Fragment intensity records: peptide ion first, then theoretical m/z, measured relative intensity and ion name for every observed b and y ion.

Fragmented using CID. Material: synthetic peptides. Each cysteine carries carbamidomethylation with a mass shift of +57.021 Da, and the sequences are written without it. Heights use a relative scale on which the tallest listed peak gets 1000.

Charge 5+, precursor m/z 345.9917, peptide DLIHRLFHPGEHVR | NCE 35
137.597 (3) "y2^2"
137.754 (3) "y3^3"
175.119 (55) "y1"
206.127 (48) "y3^2"
229.118 (124) "b2"
232.126 (1000) "y6^3"
240.134 (4) "b4^2"
250.154 (3) "b6^3"
274.187 (122) "y2"
277.812 (14) "y7^3"
299.159 (111) "y5^2"
299.176 (111) "b7^3"
318.185 (46) "b5^2"
347.685 (93) "y6^2"
364.530 (102) "y9^3"
374.727 (111) "b6^2"
396.221 (9) "b10^3"
411.246 (68) "y3"
416.563 (105) "y10^3"
439.235 (15) "b11^3"
448.261 (18) "b7^2"
462.250 (337) "y11^3"
479.261 (18) "b4"
484.921 (22) "b12^3"
489.749 (5) "y8^2"
499.944 (12) "y12^3"
516.791 (179) "b8^2"
540.289 (25) "y4"
546.291 (6) "y9^2"
565.317 (1) "b9^2"
597.310 (68) "y5"
635.362 (3) "b5"
658.349 (4) "b11^2"
694.363 (11) "y6"
748.446 (2) "b6"
749.413 (1) "y12^2"
776.413 (1) "b13^2"
831.422 (1) "y7"
895.515 (4) "b7"
1032.574 (1) "b8"

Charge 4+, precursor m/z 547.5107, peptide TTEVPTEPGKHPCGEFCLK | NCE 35
203.103 (126) "b2"
260.197 (8) "y2"
284.152 (13) "y4^2"
332.145 (50) "b3"
377.184 (11) "y6^2"
383.172 (11) "y9^3"
393.200 (10) "b11^3"
420.228 (32) "y3"
425.551 (12) "b12^3"
431.214 (82) "b4"
457.199 (27) "y7^2"
477.229 (771) "y12^3"
478.894 (38) "b13^3"
497.901 (11) "b14^3"
505.725 (1000) "y8^2"
520.243 (169) "y13^3"
528.266 (99) "b5"
553.925 (15) "y14^3"
567.296 (29) "y4"
574.255 (42) "y9^2"
589.296 (148) "b11^2"
619.299 (212) "y16^3"
629.314 (59) "b6"
637.822 (44) "b12^2"
638.302 (20) "y10^2"
643.282 (64) "b17^3"
662.313 (945) "y17^3"
666.813 (65) "y11^2"
680.977 (48) "b18^3"
695.996 (127) "y18^3"
696.339 (349) "y5"
715.339 (667) "y12^2"
746.348 (26) "b14^2"
753.360 (29) "y6"
758.357 (32) "b7"
779.861 (23) "y13^2"
810.870 (7) "b15^2"
830.385 (18) "y14^2"
878.911 (141) "y15^2"
884.404 (10) "b16^2"
912.431 (2) "b9"
913.391 (7) "y7"
928.445 (5) "y16^2"
964.419 (4) "b17^2"
1010.443 (7) "y8"
1040.526 (4) "b10"
1275.597 (1) "y10"

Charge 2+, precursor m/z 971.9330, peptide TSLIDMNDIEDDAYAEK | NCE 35
276.155 (5) "y2"
302.171 (50) "b3"
347.193 (144) "y3"
415.255 (102) "b4"
510.256 (174) "y4"
527.240 (3) "y9^2"
530.282 (143) "b5"
581.293 (131) "y5"
661.323 (79) "b6"
696.320 (232) "y6"
707.296 (18) "y12^2"
764.809 (11) "y13^2"
775.365 (71) "b7"
811.347 (386) "y7"
821.351 (202) "y14^2"
877.893 (311) "y15^2"
890.392 (199) "b8"
921.409 (26) "y16^2"
940.389 (1000) "y8"
1003.477 (104) "b9"
1053.474 (407) "y9"
1132.519 (87) "b10"
1168.500 (524) "y10"
1247.546 (83) "b11"
1282.543 (784) "y11"
1362.573 (72) "b12"
1413.584 (449) "y12"
1433.610 (103) "b13"
1528.611 (947) "y13"
1596.673 (116) "b14"
1641.695 (155) "y14"
1667.710 (59) "b15"
1754.779 (7) "y15"
1796.753 (71) "b16"
1841.811 (1) "y16"

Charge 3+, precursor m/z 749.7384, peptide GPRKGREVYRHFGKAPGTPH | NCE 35
253.130 (334) "y2"
254.629 (4) "y5^2"
290.148 (2) "y6^2"
311.183 (36) "b3"
326.704 (52) "b6^2"
354.177 (18) "y3"
354.195 (18) "y7^2"
382.706 (8) "y8^2"
391.225 (80) "b7^2"
411.199 (16) "y4"
439.278 (55) "b4"
440.759 (19) "b8^2"
456.240 (9) "y9^2"
496.299 (10) "b5"
508.251 (461) "y5"
522.291 (38) "b9^2"
579.289 (418) "y6"
600.341 (287) "b10^2"
652.400 (354) "b6"
668.871 (134) "b11^2"
684.352 (111) "y12^2"
707.383 (51) "y7"
733.886 (215) "y13^2"
742.405 (35) "b12^2"
764.405 (74) "y8"
770.916 (133) "b13^2"
781.443 (52) "b7"
798.408 (44) "y14^2"
834.963 (656) "b14^2"
870.482 (1000) "b15^2"
876.458 (66) "y15^2"
880.511 (5) "b8"
904.969 (111) "y16^2"
911.473 (64) "y9"
919.008 (59) "b16^2"
947.519 (289) "b17^2"
969.016 (392) "y17^2"
998.043 (352) "b18^2"
1043.574 (29) "b9"
1046.569 (154) "b19^2"
1047.067 (154) "y18^2"
1048.532 (148) "y10"
1095.593 (5) "y19^2"
1199.676 (17) "b10"
1204.633 (14) "y11"
1367.697 (11) "y12"
1466.765 (6) "y13"
1483.803 (4) "b12"
1540.824 (2) "b13"
1595.808 (2) "y14"

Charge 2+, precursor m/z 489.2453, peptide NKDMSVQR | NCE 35
175.119 (68) "y1"
243.145 (294) "b2"
245.110 (170) "b4^2"
245.143 (170) "y4^2"
303.178 (61) "y2"
338.160 (21) "b6^2"
358.172 (338) "b3"
368.176 (6) "y6^2"
402.189 (120) "b7^2"
402.246 (120) "y3"
432.224 (425) "y7^2"
489.213 (6) "b4"
576.245 (49) "b5"
620.318 (469) "y5"
675.313 (35) "b6"
735.345 (1000) "y6"
803.372 (35) "b7"
863.440 (6) "y7"

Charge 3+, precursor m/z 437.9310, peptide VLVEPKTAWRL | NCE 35
132.102 (21) "y1"
144.605 (2) "y2^2"
213.160 (186) "b2"
273.163 (12) "y4^2"
288.203 (19) "y2"
312.228 (29) "b3"
323.687 (12) "y5^2"
333.713 (7) "b6^2"
384.237 (7) "b7^2"
387.735 (14) "y6^2"
419.755 (127) "b8^2"
441.271 (1) "b4"
474.282 (15) "y3"
500.782 (60) "y8^2"
538.324 (2) "b5"
545.319 (3) "y4"
550.317 (1000) "y9^2"
606.859 (168) "y10^2"
646.367 (28) "y5"
666.419 (5) "b6"
774.462 (4) "y6"
838.503 (1) "b8"
871.515 (1) "y7"
1099.626 (1) "y9"